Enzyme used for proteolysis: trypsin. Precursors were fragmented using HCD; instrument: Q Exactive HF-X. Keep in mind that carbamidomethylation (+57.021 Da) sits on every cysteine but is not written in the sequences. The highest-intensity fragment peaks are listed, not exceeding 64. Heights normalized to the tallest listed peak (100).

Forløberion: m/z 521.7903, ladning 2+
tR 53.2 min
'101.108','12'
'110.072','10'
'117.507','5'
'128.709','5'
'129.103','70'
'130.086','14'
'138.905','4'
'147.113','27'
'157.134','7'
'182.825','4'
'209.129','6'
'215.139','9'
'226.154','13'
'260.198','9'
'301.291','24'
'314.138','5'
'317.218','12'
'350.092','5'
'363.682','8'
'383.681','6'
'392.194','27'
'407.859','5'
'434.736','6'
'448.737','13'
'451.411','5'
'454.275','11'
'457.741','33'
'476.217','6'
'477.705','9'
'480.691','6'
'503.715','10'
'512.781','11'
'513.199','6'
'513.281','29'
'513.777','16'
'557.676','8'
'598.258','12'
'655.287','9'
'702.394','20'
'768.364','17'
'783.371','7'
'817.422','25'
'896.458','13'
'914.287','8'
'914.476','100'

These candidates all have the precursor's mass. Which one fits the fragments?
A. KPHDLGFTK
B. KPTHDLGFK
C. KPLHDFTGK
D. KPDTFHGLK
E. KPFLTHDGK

Candidate D: KPDTFHGLK.

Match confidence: near certain
Peak labels: 101.108 a1, 110.072 Imm-H, 129.103 y1-H2O, 130.086 y1-NH3, 147.113 y1, 209.129 b2-NH3, 226.154 b2, 260.198 y2, 314.138 internal-PDT, 317.218 y3, 363.682 b6++, 383.681 b7-NH3++, 392.194 b7++, 448.737 b8++, 454.275 y4, 457.741 y8++, 512.781 precursor-H2O++, 513.281 precursor-NH3++, 655.287 internal-PDTFHG, 702.394 y6, 783.371 b7, 817.422 y7, 896.458 b8, 914.476 y8